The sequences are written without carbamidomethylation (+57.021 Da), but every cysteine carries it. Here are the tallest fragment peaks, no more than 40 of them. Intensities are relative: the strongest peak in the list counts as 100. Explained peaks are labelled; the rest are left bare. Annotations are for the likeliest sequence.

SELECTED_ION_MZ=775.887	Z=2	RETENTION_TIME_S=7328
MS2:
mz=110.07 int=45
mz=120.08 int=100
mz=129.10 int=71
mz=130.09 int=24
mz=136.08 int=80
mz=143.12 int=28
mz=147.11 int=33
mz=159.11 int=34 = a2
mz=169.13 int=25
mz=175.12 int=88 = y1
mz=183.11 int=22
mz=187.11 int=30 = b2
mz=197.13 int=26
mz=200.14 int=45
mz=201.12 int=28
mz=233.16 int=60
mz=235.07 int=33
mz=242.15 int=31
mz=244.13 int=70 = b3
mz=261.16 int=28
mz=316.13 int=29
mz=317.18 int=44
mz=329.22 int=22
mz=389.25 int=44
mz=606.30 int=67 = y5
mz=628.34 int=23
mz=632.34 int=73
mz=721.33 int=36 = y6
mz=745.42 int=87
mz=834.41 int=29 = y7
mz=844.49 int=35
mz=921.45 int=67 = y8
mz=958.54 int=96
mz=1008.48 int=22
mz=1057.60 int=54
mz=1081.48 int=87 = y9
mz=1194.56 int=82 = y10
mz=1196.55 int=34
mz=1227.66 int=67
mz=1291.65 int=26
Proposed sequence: SVGILCSLDSACIR
Confidence in the match: firm, 99%
Not ruled out: nothing close
Elemental formula: C63H111N19O22S2
Theoretical neutral mass: 1549.7592 Da
Explained intensity: 31%
Backbone bonds with an ion: 9 of 13
From protein: DUF2013 domain-containing protein (A0A3Q0KL88)
Organism: Schistosoma mansoni
Precursor neutral mass: 1549.759 Da
Further peaks fit a co-eluting peptide: FISM(ox)VNVLGADTLR [z=2] - b2 261.16, y3 389.25, y6 632.34, y7 745.42, y8 844.49, y9 958.54, y10 1057.60

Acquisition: Sample organism: Schistosoma mansoni. Recorded for this sample: material: male head; time: adult, 45 days after mouse infection; sex: male. enzyme=trypsin.